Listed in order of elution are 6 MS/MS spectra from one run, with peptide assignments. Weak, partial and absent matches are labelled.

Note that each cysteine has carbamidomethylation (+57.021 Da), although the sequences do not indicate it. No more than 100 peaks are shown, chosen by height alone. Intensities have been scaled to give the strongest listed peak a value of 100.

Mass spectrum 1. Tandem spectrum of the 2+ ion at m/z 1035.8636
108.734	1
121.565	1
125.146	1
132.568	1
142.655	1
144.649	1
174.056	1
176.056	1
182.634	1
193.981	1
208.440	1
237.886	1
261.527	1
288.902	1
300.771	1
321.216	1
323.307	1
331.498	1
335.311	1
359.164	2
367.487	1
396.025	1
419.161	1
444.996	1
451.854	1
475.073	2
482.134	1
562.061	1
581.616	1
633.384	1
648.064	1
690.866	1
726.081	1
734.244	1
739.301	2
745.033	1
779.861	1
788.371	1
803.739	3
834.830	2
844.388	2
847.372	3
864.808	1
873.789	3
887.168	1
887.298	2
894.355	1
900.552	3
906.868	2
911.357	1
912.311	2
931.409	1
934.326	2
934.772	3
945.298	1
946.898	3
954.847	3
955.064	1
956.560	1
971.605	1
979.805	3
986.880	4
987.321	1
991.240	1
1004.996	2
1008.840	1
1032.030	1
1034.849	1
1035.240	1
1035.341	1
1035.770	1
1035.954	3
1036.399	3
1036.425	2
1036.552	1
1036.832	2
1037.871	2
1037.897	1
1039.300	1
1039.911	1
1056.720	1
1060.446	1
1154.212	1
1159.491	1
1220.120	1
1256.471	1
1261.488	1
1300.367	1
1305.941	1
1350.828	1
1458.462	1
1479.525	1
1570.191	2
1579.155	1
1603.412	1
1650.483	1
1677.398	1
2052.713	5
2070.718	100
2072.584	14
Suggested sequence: RSDVQEES[Phospho]EGS[Phospho]DTDDNK
Certainty: 0.25
Other candidates: RSDVQEES[Phospho]EGSDT[Phospho]DDNK (0.20); RSDVQEESEGS[Phospho]DT[Phospho]DDNK (0.10)
The site of the modification is ambiguous.
Peak assignments for the leading candidate: b3 (359.16), b7 (844.39), precursor-H3PO4²⁺ (986.88), precursor (2070.72)

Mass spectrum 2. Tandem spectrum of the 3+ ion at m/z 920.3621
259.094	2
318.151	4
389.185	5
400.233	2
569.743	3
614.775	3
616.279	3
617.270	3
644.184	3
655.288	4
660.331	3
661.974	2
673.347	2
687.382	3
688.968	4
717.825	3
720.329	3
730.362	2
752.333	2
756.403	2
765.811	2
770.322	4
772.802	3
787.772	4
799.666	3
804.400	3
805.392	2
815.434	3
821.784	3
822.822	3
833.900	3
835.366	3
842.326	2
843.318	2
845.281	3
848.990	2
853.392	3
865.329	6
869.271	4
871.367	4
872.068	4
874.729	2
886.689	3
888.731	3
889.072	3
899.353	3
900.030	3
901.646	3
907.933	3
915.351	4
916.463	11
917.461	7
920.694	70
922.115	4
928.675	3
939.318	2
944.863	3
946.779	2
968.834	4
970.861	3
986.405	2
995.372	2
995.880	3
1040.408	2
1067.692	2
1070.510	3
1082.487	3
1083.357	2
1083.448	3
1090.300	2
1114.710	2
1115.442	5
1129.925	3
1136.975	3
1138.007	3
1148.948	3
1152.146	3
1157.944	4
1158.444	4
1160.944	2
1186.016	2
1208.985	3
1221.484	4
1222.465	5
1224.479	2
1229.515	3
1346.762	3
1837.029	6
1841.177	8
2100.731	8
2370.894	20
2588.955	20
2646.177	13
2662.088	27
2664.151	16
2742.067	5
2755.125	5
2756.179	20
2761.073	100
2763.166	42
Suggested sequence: GLM[Oxidation]AGGRPEGQY[Phospho]SEDEDTDTDEYK
Certainty: 0.55
Other candidates: GLM[Oxidation]AGGRPEGQYS[Phospho]EDEDTDTDEYK (0.35)
The site of the modification is ambiguous.
Organism: Homo sapiens
Peak assignments for the leading candidate: b3 (318.15), b4 (389.19), y5 (655.29), y6 (770.32), b15²⁺ (822.82), y13²⁺ (845.28), y7 (871.37), b17²⁺ (944.86), y8 (986.41), b18²⁺ (995.37), b18²⁺ M+1 (995.88), b11 (1070.51), y9 (1115.44), y19-NH3²⁺ (1148.95), b21²⁺ (1160.94), y21²⁺ (1221.48), y17 (2100.73), y20 (2370.89), y22 (2588.96)

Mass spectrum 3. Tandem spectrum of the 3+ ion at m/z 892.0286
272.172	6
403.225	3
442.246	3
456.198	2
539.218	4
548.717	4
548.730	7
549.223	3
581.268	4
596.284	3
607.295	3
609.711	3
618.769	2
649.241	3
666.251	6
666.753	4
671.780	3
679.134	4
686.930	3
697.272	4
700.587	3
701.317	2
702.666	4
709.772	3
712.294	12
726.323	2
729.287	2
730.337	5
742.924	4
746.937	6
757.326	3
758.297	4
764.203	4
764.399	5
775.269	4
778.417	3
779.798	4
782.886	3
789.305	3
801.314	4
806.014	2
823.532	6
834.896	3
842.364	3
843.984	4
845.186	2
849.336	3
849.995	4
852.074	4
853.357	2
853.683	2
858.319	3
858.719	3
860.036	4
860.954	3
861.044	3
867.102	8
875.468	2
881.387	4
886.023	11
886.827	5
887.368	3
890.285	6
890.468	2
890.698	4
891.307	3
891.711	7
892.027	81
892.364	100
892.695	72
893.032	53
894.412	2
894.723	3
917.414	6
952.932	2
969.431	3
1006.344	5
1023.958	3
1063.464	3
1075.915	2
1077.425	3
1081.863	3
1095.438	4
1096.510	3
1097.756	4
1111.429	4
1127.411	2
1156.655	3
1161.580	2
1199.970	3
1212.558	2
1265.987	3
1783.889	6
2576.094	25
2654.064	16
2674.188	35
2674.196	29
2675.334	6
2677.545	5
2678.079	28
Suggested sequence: not identified

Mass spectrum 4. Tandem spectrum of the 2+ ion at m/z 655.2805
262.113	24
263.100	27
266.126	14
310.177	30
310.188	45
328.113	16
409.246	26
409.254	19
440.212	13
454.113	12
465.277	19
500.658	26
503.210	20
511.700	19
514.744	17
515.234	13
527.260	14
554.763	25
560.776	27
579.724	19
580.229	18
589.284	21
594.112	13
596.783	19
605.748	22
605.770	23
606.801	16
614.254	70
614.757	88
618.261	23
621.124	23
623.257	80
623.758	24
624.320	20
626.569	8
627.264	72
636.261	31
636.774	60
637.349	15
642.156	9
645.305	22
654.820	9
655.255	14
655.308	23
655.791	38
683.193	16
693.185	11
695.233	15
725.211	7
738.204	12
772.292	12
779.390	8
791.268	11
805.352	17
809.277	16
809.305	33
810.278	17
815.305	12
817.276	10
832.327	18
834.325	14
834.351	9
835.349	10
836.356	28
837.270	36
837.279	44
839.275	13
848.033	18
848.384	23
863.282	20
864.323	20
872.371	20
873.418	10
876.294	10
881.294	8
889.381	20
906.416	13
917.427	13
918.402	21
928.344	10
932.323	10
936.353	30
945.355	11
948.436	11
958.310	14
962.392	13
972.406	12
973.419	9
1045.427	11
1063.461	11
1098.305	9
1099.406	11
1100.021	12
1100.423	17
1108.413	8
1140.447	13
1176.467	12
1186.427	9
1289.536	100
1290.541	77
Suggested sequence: none found

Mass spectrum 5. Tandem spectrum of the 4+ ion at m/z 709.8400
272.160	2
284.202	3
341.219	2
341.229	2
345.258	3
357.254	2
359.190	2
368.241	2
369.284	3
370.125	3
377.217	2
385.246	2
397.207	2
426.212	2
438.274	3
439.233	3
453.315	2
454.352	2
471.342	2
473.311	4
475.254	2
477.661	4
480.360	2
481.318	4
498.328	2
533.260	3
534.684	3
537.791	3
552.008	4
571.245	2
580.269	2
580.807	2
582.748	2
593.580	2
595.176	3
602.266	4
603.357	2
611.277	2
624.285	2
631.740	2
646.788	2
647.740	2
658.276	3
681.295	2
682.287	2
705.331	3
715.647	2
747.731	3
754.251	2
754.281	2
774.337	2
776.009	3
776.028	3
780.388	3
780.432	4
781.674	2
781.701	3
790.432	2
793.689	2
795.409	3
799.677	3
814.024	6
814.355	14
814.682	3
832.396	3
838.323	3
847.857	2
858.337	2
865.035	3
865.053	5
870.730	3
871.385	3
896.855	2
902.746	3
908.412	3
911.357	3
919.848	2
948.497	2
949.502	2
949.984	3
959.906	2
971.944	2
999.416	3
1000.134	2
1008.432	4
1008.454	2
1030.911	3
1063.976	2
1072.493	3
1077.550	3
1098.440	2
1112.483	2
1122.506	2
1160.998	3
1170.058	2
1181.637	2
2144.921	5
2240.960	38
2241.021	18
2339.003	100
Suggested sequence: LLGLTPPEGGAGDRS[Phospho]EEEASSTEKPTK
Certainty: 0.98
Other candidates: none found
Mods: phosphorylation on S15
Calculated monoisotopic mass: 2835.3175 Da
Error: +4.7 ppm
Backbone bonds with an ion: 12 of 26
Organism: Homo sapiens
Peak assignments: internal GLT (272.16), b3 (284.20), internal LGLT (385.25), y8²⁺ (439.23), y4 (473.31), b5 (498.33), precursor-H2O⁴⁺ (705.33), y20³⁺ (715.65), y7 (790.43), y23³⁺ (814.02), y23³⁺ M+1 (814.36), y25³⁺ (870.73), b17-H2O²⁺ (871.39), y26³⁺ (908.41), y9 (948.50), b19-NH3²⁺ (971.94), y19-H2O²⁺ (999.42), y19²⁺ (1008.43), y21-H3PO4²⁺ (1072.49), y10 (1077.55), y21-H2O²⁺ (1112.48), y22-H2O²⁺ (1161.00), y20 (2144.92), y22-H3PO4 (2241.02), y22 (2339.00)

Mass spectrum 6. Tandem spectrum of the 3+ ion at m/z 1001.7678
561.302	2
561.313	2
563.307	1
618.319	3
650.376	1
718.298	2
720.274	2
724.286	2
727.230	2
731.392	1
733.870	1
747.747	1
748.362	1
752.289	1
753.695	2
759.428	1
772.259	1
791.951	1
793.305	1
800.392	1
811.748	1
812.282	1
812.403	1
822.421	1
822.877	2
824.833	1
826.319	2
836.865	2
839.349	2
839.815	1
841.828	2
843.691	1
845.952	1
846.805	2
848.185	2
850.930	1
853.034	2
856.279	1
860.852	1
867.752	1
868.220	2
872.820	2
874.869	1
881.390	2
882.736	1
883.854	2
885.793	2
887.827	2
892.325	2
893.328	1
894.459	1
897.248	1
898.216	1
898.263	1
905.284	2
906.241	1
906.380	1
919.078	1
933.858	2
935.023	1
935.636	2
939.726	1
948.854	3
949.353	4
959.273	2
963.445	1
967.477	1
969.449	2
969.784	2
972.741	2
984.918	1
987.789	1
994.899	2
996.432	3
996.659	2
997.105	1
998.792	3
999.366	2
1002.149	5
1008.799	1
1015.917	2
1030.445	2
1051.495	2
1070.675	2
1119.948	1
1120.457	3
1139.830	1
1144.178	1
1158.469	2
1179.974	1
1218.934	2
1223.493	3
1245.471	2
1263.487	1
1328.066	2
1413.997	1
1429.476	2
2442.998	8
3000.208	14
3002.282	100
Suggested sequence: YNAVLGFGALTPTSPQSS[Phospho]HPDS[Phospho]PENEK
Certainty: 0.25
Other candidates: YNAVLGFGALTPTS[Phospho]PQSSHPDS[Phospho]PENEK (0.25); YNAVLGFGALTPTSPQS[Phospho]SHPDS[Phospho]PENEK (0.15); YNAVLGFGALTPTS[Phospho]PQSS[Phospho]HPDSPENEK (0.05)
The site of the modification is ambiguous.
Peak assignments for the leading candidate: b5 (561.30), b6 (618.32), b7-NH3 (748.36), b8 (822.42), y16²⁺ (948.85), y16²⁺ M+1 (949.35), b19-NH3²⁺ (996.43), y17²⁺ (999.37), y20²⁺ (1119.95), y20²⁺ M+1 (1120.46), y24²⁺ (1328.07), y22 (2443.00)

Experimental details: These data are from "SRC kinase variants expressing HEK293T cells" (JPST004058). Biological source: Homo sapiens. Experimental condition: strain: HEK293T; material: cell lysate; extract: TiO2 phosphopeptide enrichment; genotype: GFP only (control). Proteins were cut into peptides with trypsin.